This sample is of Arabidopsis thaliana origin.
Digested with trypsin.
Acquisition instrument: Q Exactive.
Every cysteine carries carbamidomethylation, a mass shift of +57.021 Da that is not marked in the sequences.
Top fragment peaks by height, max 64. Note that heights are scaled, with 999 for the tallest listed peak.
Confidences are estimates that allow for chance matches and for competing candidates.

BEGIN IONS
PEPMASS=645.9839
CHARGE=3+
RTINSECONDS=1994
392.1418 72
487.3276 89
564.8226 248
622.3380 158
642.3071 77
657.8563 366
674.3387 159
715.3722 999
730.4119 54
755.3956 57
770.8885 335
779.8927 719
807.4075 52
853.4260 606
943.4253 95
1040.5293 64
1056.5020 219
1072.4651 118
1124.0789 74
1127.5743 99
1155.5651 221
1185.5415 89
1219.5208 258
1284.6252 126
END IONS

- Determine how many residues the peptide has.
  17 residues long.

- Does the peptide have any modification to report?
  No modification to report.

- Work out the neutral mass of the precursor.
  1934.930 Da, calculated as (m/z − 1.00728) × 3.

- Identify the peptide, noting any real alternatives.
  ETFEDADERLGADIVQK
Confidence: 99%

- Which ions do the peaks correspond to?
  y13^2+ = 715.37, y14^2+ = 779.89, y15^2+ = 853.43, y12^2+ = 657.86, y14-H2O^2+ = 770.89, y10^2+ = 564.82, y11^2+ = 622.34, y4 = 487.33, y7 = 730.41